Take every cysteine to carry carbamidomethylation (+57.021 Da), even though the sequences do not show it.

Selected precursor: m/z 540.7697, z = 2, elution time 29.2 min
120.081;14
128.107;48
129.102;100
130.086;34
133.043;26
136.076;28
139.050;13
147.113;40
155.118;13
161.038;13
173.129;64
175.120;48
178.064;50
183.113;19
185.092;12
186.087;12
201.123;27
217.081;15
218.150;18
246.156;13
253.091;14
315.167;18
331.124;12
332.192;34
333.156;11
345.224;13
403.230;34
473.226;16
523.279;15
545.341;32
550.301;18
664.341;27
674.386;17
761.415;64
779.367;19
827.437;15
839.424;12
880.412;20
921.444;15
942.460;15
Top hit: VTTDNFANAK (prob. 99%)
Precursor mass error: +0.1 ppm | Share of listed intensity explained: 50% | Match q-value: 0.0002 | Protein match: DNA gyrase subunit A (gyrA, Q73QZ8) | Precursor neutral mass: 1079.525 Da | Residues whose order the peaks leave open: V1-T2
Fragment annotation: {"Imm-F": 120.081, "y1-H2O": 129.102, "y1-NH3": 130.086, "y1": 147.113, "a2": 173.129, "b2-H2O": 183.113, "b2": 201.123, "y2": 218.150, "y3-NH3": 315.167, "int(TDN)": 331.124, "y3": 332.192, "int(NFA)": 333.156, "y4": 403.230, "y5": 550.301, "y6": 664.341, "y7": 779.367, "y8": 880.412}

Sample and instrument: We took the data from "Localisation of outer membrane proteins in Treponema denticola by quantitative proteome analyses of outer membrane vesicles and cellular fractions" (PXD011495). The origin of the sample is Treponema denticola ATCC 35405. Sample conditions: strain: ATCC 35405. Protein digestion was performed with trypsin. Measurements were performed with Q Exactive as the instrument.